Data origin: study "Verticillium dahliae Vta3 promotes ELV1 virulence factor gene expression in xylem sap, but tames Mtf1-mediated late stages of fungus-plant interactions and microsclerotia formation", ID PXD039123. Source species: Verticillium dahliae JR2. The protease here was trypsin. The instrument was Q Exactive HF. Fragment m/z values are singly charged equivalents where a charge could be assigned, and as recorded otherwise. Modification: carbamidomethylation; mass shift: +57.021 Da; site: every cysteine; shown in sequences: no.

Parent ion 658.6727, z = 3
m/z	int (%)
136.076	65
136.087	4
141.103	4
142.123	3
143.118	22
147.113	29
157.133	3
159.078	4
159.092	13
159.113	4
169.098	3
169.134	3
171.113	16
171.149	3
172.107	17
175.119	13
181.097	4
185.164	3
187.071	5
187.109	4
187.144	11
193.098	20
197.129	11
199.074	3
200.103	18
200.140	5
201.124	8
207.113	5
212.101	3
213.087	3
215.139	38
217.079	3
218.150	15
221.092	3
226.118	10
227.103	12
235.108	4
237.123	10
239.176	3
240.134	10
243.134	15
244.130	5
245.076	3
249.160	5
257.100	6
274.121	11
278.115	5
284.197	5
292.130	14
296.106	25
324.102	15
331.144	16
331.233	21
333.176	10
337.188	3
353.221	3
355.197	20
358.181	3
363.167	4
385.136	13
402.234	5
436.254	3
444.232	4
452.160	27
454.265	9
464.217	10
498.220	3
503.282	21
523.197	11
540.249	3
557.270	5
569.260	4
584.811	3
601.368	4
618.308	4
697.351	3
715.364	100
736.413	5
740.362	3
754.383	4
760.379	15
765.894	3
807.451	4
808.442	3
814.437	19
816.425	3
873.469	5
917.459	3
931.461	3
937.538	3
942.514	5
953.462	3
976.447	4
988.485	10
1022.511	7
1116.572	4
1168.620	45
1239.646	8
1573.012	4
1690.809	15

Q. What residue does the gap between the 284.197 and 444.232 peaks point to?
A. For a gap of 160.035, the match is cysteine (C) with carbamidomethylation, with residue mass 160.031.

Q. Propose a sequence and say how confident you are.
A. {"LGICYQAPEKVPN(+0.98)GDLAK": "99%"}

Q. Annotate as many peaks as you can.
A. 136.08 (imm(Y)); 141.10 (internal-AP-CO); 143.12 (a2); 147.11 (y1); 169.10 (internal-AP); 169.13 (internal-VP-CO); 171.11 (b2); 172.11 (internal-QA-CO); 197.13 (internal-VP); 200.10 (internal-QA); 200.14 (y2-H2O); 201.12 (y2-NH3); 213.09 (internal-PN(+0.98)); 218.15 (y2); 227.10 (internal-PE); 274.12 (internal-IC); 284.20 (b3); 292.13 (internal-YQ); 296.11 (internal-CY-CO); 324.10 (internal-CY); 331.14 (internal-GIC); 331.23 (y3); 337.19 (internal-PEK-H2O); 355.20 (internal-PEK); 358.18 (y7 2+); 363.17 (internal-YQA); 385.14 (internal-PN(+0.98)GD); 444.23 (b4); 452.16 (internal-CYQ); 454.27 (internal-PEKV); 498.22 (internal-PN(+0.98)GDL); 503.28 (y5); 523.20 (internal-CYQA); 569.26 (internal-PN(+0.98)GDLA); 584.81 (y11 2+); 618.31 (y6); 697.35 (y7-H2O); 715.36 (y7); 765.89 (y14 2+); 814.44 (y8); 1168.62 (y11); 1239.65 (y12); 1690.81 (y15)

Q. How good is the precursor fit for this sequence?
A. The m/z calculates to 658.6715, so the error is +1.7 ppm.